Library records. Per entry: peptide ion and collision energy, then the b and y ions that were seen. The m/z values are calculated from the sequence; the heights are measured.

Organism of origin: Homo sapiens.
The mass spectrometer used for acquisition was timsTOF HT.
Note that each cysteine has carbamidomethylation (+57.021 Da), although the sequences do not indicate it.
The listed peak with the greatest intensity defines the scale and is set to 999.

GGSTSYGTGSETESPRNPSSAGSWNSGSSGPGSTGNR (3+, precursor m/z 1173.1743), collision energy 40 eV
553.225 -- 651 = b6
591.284 -- 523 = y6
745.359 -- 976 = y8
789.848 -- 999 = y17 2+
833.364 -- 569 = y18 2+
976.444 -- 511 = y11
1171.002 -- 801 = b24 2+
1214.481 -- 534 = b13
1267.566 -- 767 = y26 2+
1672.202 -- 604 = b36 2+

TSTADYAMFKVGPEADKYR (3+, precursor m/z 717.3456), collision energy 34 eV
290.135 -- 799 = b3
476.199 -- 453 = b5
655.349 -- 506 = y11 2+
720.869 -- 999 = y12 2+
756.387 -- 666 = y13 2+
837.919 -- 546 = y14 2+
878.437 -- 759 = y7
930.951 -- 799 = y16 2+
935.458 -- 666 = y8
1024.991 -- 919 = y18 2+

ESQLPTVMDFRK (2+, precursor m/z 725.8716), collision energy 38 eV
345.140 -- 133 = b3
450.282 -- 352 = y3
458.225 -- 325 = b4
565.309 -- 136 = y4
656.325 -- 256 = b6
696.350 -- 375 = y5
795.418 -- 183 = y6
896.466 -- 90 = y7
993.519 -- 999 = y8
1106.603 -- 222 = y9

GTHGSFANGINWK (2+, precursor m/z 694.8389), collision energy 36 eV
296.135 -- 377 = b3
333.192 -- 932 = y2
440.189 -- 555 = b5
447.235 -- 555 = y3
560.319 -- 644 = y4
587.257 -- 644 = b6
617.341 -- 433 = y5
658.294 -- 999 = b7
731.383 -- 444 = y6
802.421 -- 400 = y7
829.359 -- 377 = b9
949.489 -- 555 = y8
1036.521 -- 422 = y9
1093.542 -- 688 = y10

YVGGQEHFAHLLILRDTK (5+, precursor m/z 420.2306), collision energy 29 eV
248.160 -- 999 = y2
632.373 -- 760 = y5
745.457 -- 703 = y6
858.541 -- 732 = y7
971.625 -- 408 = y8
1108.684 -- 535 = y9

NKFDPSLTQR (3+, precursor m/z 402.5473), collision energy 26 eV
243.145 -- 714 = b2
390.214 -- 790 = b3
404.225 -- 966 = y3
505.241 -- 571 = b4
517.309 -- 999 = y4
604.341 -- 439 = y5
689.325 -- 714 = b6
701.394 -- 659 = y6
816.421 -- 384 = y7

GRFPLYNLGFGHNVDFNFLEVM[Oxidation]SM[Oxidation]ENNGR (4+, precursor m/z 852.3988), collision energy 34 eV
346.183 -- 398 = y3
460.226 -- 406 = y4
485.689 -- 503 = y8 2+
535.224 -- 398 = y9 2+
589.269 -- 609 = y5
680.352 -- 333 = b12 2+
736.304 -- 455 = y6
737.373 -- 999 = b13 2+
823.336 -- 869 = y7
860.377 -- 341 = y14 2+
917.955 -- 333 = b16 2+
970.372 -- 699 = y8
974.976 -- 503 = b17 2+
1048.510 -- 422 = b18 2+
1069.440 -- 593 = y9
1105.052 -- 406 = b19 2+
1169.574 -- 325 = b20 2+
1198.483 -- 300 = y10
1292.626 -- 634 = b22 2+

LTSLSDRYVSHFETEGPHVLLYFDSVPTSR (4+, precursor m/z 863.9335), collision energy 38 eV
230.629 -- 777 = y4 2+
363.199 -- 389 = y3
415.255 -- 566 = b4
460.251 -- 910 = y4
559.320 -- 311 = y5
617.314 -- 666 = b6
630.323 -- 821 = b11 2+
646.352 -- 411 = y6
649.343 -- 999 = y11 2+
761.379 -- 555 = y7
768.378 -- 344 = b13 2+
844.444 -- 755 = y15 2+
883.423 -- 566 = b15 2+
908.447 -- 855 = y8
960.460 -- 955 = b17 2+
1028.990 -- 799 = b18 2+
1071.510 -- 721 = y9
1097.544 -- 577 = y19 2+
1122.579 -- 266 = b10
1135.066 -- 433 = b20 2+
1184.595 -- 366 = y10
1191.608 -- 932 = b21 2+
1273.140 -- 577 = b22 2+
1396.747 -- 400 = y12
1447.703 -- 511 = b25 2+

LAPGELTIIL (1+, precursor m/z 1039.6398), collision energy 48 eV
282.181 -- 122 = b3
339.203 -- 117 = b4
459.318 -- 38 = y4
468.245 -- 176 = b5
572.402 -- 92 = y5
581.329 -- 255 = b6
682.377 -- 420 = b7
701.444 -- 32 = y6
758.466 -- 61 = y7
795.461 -- 628 = b8
855.519 -- 999 = y8
908.545 -- 350 = b9
926.556 -- 54 = y9

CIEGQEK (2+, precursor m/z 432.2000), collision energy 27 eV
276.155 -- 999 = y2
403.165 -- 545 = b3
460.186 -- 285 = b4
461.235 -- 327 = y4
590.278 -- 630 = y5
703.362 -- 285 = y6